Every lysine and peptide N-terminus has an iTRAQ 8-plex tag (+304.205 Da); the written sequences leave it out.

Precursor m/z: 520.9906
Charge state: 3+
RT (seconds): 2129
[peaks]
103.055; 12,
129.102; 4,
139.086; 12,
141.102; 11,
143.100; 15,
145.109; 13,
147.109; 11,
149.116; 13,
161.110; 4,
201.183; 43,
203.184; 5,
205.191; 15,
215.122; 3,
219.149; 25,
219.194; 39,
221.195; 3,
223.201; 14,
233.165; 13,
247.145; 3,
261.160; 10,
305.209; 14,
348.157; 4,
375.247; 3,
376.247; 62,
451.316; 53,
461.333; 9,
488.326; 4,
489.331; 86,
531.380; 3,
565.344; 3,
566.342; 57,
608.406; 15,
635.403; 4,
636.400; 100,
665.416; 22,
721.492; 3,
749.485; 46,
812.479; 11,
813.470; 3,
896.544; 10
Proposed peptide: AIFLFVDK
Probability: 99%
Modified residues: only the fixed ones; Residues whose order the peaks leave open: none
Fragment annotation: FV-CO internal (219.149), IF-CO internal (233.165), FV internal (247.145), IF internal (261.160), whole tag (305.209), b1 (376.247), y1 (451.316), a2 (461.333), b2 (489.331), y2 (566.342), a3 (608.406), b3 (636.400), y3 (665.416), a4 (721.492), b4 (749.485), y4 (812.479), b5 (896.544)

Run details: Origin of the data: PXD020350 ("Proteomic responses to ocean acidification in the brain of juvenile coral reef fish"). Material from Acanthochromis polyacanthus was analysed. Experimental condition: material: whole brain; time: juvenile, 5 weeks old; extract: protein, tryptic peptides, SCX fractionated; mixed channels: control and elevated CO2 (short-term, long-term, inter-generational) for sensitive and tolerant parental phenotypes. The protease here was trypsin. The peptides were measured on Q Exactive HF.